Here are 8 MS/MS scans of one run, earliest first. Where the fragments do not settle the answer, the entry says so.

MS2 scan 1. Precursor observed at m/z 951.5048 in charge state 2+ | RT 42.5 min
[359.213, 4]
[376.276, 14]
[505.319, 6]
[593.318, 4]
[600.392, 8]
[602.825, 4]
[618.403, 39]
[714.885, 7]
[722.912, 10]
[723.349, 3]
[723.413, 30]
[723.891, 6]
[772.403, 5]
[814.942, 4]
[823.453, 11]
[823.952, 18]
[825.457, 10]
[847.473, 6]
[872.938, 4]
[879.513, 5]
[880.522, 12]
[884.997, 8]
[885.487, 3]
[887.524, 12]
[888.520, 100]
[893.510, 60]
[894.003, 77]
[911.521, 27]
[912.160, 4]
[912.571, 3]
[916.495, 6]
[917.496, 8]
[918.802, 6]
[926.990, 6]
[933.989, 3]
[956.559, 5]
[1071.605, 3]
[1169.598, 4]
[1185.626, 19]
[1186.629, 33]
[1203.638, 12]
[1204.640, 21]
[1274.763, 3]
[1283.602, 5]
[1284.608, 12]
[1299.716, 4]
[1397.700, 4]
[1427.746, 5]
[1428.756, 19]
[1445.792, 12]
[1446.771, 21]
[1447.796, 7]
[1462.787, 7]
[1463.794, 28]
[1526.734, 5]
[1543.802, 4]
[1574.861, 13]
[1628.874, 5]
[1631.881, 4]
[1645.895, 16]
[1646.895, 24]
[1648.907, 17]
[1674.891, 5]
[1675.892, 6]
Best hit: [TMT6plex]-EGNK[TMT6plex]S[Phospho]NDIEK[TMT6plex] picked at isotope +1 - very high, 99%
Formula: C69[13C]12H137N17[15N]3O29P | Intensity explained: 27% | Cleavages seen: 5 of 9 | Precursor neutral mass: 1900.995 Da (M+1 peak)
Annotated peaks:
359.213 → b1
376.276 → y1
505.319 → y2
593.318 → b7-98^2
600.392 → y3-18
618.403 → y3
722.912 → y9-98^2
723.413 → y9-98^2 13C
847.473 → y5
916.495 → y6-98
917.496 → y6-98 13C
956.559 → b5-98
1185.626 → b7-98
1186.629 → b7-98 13C
1283.602 → b7
1284.608 → b7 13C
1427.746 → b9-98
1428.756 → b9-98 13C

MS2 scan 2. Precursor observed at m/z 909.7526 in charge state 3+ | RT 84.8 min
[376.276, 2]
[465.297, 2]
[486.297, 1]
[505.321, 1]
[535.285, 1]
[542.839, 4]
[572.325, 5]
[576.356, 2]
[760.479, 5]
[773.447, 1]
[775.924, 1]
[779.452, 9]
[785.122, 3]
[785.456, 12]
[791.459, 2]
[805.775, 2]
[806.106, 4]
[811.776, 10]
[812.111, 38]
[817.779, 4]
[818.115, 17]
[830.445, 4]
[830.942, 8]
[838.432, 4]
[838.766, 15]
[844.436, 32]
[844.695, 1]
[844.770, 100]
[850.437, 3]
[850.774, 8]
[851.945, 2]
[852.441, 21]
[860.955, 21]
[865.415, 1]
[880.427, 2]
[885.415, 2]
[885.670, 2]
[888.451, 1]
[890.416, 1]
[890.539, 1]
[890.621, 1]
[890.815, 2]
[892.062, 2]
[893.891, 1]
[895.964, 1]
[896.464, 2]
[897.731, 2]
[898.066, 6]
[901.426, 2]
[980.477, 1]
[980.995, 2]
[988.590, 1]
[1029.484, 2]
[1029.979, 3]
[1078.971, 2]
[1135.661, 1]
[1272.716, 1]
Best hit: [TMT6plex]-NIDK[TMT6plex]S[Phospho]S[Phospho]S[Phospho]DIS[Phospho]LERQK[TMT6plex] - moderate, 75% or another sequence or form - very low, 25%
Precursor neutral mass: 2726.236 Da
Annotated peaks:
376.276 → y1
465.297 → b4^2
486.297 → y6-98^2
535.285 → y6^2
542.839 → y7-98^2
572.325 → b3
890.815 → y11-18^2
1029.484 → y12-98^2
1029.979 → y12-98^2 13C

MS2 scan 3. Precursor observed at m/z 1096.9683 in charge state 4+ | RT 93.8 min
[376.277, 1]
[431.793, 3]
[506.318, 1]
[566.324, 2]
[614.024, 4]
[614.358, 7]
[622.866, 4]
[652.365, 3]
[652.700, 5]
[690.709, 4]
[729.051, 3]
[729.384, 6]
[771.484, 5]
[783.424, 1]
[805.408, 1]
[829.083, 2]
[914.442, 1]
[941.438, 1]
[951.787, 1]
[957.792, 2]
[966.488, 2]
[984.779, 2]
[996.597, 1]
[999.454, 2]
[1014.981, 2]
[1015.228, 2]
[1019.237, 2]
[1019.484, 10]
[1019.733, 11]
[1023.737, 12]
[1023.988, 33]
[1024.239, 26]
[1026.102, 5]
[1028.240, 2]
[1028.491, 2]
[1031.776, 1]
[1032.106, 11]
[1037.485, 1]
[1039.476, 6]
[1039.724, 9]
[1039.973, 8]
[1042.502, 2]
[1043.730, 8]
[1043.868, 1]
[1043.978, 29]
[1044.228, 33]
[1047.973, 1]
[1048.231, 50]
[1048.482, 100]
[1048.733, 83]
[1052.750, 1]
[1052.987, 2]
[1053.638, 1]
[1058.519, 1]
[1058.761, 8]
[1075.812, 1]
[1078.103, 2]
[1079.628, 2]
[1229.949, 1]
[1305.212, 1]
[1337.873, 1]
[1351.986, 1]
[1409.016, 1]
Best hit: [TMT6plex]-LYYNNS[Phospho]GS[Phospho]EEEES[Phospho]NDDDDYNNNK[TMT6plex]DEK[TMT6plex]K[TMT6plex] - low, 60% or [TMT6plex]-LYYNNS[Phospho]GSEEEES[Phospho]NDDDDY[Phospho]NNNK[TMT6plex]DEK[TMT6plex]K[TMT6plex] - very low, 10% or [TMT6plex]-LYYNNS[Phospho]GS[Phospho]EEEESNDDDDY[Phospho]NNNK[TMT6plex]DEK[TMT6plex]K[TMT6plex] - very low, 5% or another sequence or form - very low, 25%
These differ only in where the modification sits.
Precursor neutral mass: 4383.844 Da
Annotated peaks for the leading candidate:
376.277 → y1
431.793 → y3^2
506.318 → b2
614.024 → y9^3
614.358 → y9^3 13C
652.365 → y10^3
652.700 → y10^3 13C
690.709 → y11^3
729.051 → y12^3
729.384 → y12^3 13C
783.424 → b4
805.408 → y14^3
966.488 → b6-98

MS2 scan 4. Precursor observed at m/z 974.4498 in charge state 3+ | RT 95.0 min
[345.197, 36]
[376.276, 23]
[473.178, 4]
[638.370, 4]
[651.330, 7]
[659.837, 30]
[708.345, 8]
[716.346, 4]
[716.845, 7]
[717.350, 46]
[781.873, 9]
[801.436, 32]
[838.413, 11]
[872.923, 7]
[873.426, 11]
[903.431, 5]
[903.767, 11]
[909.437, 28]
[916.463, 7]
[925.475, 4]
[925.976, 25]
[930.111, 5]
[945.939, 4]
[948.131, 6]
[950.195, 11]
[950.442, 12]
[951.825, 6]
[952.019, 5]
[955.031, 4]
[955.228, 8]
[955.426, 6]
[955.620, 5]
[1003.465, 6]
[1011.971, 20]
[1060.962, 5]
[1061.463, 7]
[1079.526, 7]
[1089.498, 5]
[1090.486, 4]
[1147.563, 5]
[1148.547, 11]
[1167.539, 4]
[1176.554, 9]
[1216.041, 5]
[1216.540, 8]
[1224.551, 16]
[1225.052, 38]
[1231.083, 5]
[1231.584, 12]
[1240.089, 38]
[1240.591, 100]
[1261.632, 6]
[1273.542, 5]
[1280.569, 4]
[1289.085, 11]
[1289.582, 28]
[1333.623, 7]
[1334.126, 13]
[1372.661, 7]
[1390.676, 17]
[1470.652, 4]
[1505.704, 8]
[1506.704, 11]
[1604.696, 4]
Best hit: [TMT6plex]-N[Deamidated]GESNK[TMT6plex]NDDEIS[Phospho]YDYFDK[TMT6plex] - high, 90%
Formula: C115[13C]12H189N25[15N]3O48P | Error: +0.5 ppm | Intensity explained: 69% | Cleavages seen: 10 of 17 | Precursor neutral mass: 2920.328 Da
Annotated peaks:
345.197 → b1
376.276 → y1
638.370 → y3
651.330 → b8-17^2
659.837 → b8^2
708.345 → b9-18^2
717.350 → b9^2
781.873 → b10^2
801.436 → y4
838.413 → b11^2
872.923 → b12-98^2
873.426 → b12-98^2 13C
916.463 → y5
1011.971 → b14-98^2
1060.962 → b14^2
1061.463 → b14^2 13C
1079.526 → y6
1148.547 → y7-98
1224.551 → b17-98^2
1225.052 → b17-98^2 13C
1240.089 → y17-98^2
1240.591 → y17-98^2 13C
1261.632 → y8-98
1273.542 → b17^2
1280.569 → y17-17^2
1289.085 → y17^2
1289.582 → y17^2 13C
1390.676 → y9-98
1470.652 → y9-18
1505.704 → y10-98
1506.704 → y10-98 13C

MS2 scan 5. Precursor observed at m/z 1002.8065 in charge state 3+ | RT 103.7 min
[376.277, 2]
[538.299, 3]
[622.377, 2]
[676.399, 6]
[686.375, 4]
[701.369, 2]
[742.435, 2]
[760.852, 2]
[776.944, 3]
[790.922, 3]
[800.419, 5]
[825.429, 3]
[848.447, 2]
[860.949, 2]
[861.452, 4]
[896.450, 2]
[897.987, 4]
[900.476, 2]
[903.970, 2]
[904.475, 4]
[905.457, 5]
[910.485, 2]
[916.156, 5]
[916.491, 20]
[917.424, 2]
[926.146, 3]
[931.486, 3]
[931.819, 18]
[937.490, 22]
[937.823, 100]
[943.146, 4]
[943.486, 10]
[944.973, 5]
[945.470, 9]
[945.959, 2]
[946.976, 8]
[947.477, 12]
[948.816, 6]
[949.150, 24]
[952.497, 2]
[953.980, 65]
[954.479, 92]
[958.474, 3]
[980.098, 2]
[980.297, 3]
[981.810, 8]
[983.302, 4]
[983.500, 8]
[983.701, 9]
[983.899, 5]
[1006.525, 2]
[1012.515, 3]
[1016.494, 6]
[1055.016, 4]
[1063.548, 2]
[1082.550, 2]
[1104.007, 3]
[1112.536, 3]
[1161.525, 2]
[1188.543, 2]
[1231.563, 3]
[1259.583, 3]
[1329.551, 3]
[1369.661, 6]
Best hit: [TMT6plex]-NVEELES[Phospho]LK[TMT6plex]S[Phospho]AGDTN[Deamidated]NM[Oxidation]YK[TMT6plex] - high, 90%
Formula: C113[13C]12H205N26[15N]3O49P2S | Error: +0.9 ppm | Intensity explained: 12% | Cleavages seen: 8 of 18 | Precursor neutral mass: 3005.398 Da
Annotated peaks:
376.277 → y1
622.377 → y3-64
686.375 → y3
701.369 → b4
790.922 → b9^2
800.419 → y4
825.429 → b10-98^2
860.949 → b11-98^2
861.452 → b11-98^2 13C
946.976 → b13-98^2
947.477 → b13-98^2 13C
952.497 → y6-64
1012.515 → b7-98
1016.494 → y6
1055.016 → b15-98^2
1104.007 → b15^2
1188.543 → y8
1259.583 → y9

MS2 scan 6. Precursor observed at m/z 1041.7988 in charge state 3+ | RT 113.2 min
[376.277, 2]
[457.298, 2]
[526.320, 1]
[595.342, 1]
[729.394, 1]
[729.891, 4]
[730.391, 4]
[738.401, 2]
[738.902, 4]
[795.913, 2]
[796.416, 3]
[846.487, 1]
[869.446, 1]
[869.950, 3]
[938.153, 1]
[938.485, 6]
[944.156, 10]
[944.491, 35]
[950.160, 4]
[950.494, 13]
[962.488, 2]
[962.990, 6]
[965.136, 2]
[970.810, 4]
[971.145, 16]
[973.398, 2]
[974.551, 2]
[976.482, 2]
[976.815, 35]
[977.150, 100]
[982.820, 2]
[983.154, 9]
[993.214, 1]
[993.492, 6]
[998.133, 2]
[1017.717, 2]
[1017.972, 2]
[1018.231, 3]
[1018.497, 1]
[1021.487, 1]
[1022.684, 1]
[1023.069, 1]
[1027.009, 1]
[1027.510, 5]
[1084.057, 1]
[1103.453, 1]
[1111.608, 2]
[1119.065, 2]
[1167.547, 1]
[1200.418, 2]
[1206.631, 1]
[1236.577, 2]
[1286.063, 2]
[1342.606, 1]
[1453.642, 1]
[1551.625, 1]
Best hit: [TMT6plex]-NIS[Phospho]S[Phospho]S[Phospho]IEWFDQHVHQNNIEK[TMT6plex] - high, 90%
Formula: C122[13C]8H200N33[15N]2O48P3 | Error: +1.2 ppm | Intensity explained: 11% | Cleavages seen: 10 of 19 | Precursor neutral mass: 3122.375 Da
Annotated peaks:
376.277 → y1
457.298 → b2
526.320 → b3-98
729.394 → y10-18^2
729.891 → y10-17^2
730.391 → y10-17^2 13C
738.401 → y10^2
795.913 → y11^2
796.416 → y11^2 13C
846.487 → y5
869.446 → y12^2
962.488 → y13^2
973.398 → b6-98
974.551 → y6
1018.497 → y14-17^2
1027.009 → y14^2
1111.608 → y7
1200.418 → b7

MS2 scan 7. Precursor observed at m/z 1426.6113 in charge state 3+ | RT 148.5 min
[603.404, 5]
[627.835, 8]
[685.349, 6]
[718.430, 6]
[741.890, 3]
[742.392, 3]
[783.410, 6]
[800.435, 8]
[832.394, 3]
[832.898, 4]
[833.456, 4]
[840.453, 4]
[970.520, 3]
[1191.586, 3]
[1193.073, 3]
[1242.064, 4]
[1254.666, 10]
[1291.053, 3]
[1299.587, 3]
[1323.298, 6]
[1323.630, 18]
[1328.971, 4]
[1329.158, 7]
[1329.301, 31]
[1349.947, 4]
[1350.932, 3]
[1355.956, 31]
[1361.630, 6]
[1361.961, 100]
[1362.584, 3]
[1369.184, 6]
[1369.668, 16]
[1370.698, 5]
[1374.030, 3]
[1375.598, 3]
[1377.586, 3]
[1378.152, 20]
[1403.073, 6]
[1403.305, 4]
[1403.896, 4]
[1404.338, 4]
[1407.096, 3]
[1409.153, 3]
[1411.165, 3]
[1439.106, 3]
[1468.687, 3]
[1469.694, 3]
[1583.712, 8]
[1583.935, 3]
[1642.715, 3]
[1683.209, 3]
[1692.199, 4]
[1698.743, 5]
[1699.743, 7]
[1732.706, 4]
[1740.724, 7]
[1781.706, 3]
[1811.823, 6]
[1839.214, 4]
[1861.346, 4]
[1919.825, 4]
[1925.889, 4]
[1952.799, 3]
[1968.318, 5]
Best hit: [TMT6plex]-NNIIDNYNNYDDINS[Phospho]S[Phospho]NEIT[Phospho]IDGLNHDDNIK[TMT6plex] - moderate, 70% or another sequence or form - very low, 30%
Precursor neutral mass: 4276.812 Da
Annotated peaks:
603.404 → y3
627.835 → y9^2
685.349 → y10^2
718.430 → y4
741.890 → y11^2
742.392 → y11^2 13C
783.410 → y12-98^2
832.394 → y12^2
832.898 → y12^2 13C
833.456 → y5
970.520 → y6
1242.064 → y19-98^2
1254.666 → y9
1291.053 → y19^2
1299.587 → y20-98^2

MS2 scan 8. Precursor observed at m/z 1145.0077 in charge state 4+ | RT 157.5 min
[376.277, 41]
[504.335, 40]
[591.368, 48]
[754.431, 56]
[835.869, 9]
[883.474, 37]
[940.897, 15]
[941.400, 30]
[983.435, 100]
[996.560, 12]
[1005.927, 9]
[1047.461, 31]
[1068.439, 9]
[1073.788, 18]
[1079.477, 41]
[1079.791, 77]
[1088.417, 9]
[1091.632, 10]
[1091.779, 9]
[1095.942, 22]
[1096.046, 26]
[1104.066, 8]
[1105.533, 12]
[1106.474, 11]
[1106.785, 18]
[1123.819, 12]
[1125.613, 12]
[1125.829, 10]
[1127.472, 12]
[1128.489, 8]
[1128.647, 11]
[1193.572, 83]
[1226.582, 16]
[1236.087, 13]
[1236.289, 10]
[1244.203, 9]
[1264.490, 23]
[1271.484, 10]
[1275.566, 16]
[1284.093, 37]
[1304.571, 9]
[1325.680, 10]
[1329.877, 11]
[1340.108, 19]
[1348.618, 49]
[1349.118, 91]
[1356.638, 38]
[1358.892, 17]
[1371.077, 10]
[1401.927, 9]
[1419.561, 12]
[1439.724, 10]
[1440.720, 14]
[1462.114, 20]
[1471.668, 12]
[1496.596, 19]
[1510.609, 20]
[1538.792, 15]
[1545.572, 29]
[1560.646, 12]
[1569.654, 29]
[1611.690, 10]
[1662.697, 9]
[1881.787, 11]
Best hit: [TMT6plex]-YVDM[Oxidation]NDPIYDS[Phospho]EIEDENC[Carbamidomethyl]FYTVVNAEEIEYSQK[TMT6plex] picked at isotope +1 - high, 85% or [TMT6plex]-YVDM[Oxidation]NDPIYDSEIEDENC[Carbamidomethyl]FY[Phospho]TVVNAEEIEYSQK[TMT6plex] picked at isotope +1 - very low, 5%
These differ only in where the modification sits.
Formula: C191[13C]8H294N41[15N]2O74PS2 | Intensity explained: 50% | Cleavages seen: 16 of 32 | Precursor neutral mass: 4576.002 Da (M+1 peak)
Annotated peaks for the leading candidate:
376.277 → y1
504.335 → y2
591.368 → y3
754.431 → y4
883.474 → y5
983.435 → b6
996.560 → y6
1193.572 → b8
1226.582 → y18^2
1284.093 → y19^2
1325.680 → y9
1340.108 → y20-17^2
1348.618 → y20^2
1349.118 → y20^2 13C
1356.638 → b9
1439.724 → y10
1440.720 → y10 13C
1471.668 → b10
1538.792 → y11

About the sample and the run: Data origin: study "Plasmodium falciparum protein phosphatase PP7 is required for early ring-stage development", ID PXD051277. Biological source: Plasmodium falciparum 3D7. Recorded for this sample: strain: 3D7 DiCre PP7-HA:loxP; material: schizonts (saponin-lysed parasite pellet); medium: RPMI 1640 with Albumax II in human erythrocytes; extract: SMOAC phosphopeptide enrichment, basic reversed-phase fractionation; tmt channels: vehicle (DMSO) vs rapamycin-induced PP7 disruption, 5 each; fraction: fraction 4. Digestion of the proteins employed trypsin. These are CID spectra acquired on Orbitrap Eclipse.